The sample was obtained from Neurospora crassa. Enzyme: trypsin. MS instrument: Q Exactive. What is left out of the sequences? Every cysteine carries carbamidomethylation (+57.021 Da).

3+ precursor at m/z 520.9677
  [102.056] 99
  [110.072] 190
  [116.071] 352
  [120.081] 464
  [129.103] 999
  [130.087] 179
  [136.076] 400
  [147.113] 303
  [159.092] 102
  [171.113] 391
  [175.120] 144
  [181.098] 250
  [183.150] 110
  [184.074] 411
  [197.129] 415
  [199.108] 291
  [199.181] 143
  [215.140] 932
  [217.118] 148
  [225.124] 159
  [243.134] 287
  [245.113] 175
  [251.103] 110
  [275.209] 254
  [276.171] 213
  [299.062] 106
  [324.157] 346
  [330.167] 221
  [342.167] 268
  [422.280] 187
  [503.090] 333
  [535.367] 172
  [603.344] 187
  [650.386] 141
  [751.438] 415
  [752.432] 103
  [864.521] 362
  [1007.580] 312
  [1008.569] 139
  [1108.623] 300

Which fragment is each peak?
y1 +K 147.113
y2 +K 275.209
y3 +F 422.280
y4 +L 535.367
y5 +D 650.386
y6 +T 751.438
y7 +I 864.521
y8 +E(me) 1007.580
y9 +T 1108.623
y10++ +P 603.344
b2 +EL 243.134
y1-H2O 129.103
y1-NH3 130.087
b2-H2O 225.124
a1 102.056
a2 215.140
internal PT-CO 171.113
internal PT-H2O 181.098
internal PT 199.108
internal TE(me)-CO 217.118
internal TE(me) 245.113
internal FK 276.171
internal PTE(me)-H2O 324.157
internal ITD 330.167
internal PTE(me) 342.167
immonium F 120.081

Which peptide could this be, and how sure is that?
ELLPTE(me)ITDLFKK
P(correct): 0.90

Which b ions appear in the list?
b2.

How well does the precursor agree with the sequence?
Calculation gives m/z 520.9676, hence an error of +0.1 ppm.

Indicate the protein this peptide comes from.
2-isopropylmalate synthase (leu-4, Q7SFM2), residues 431 to 443.

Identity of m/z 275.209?
m/z 275.209 is due to y2, that is, the last 2 residues (KK), charge 1+.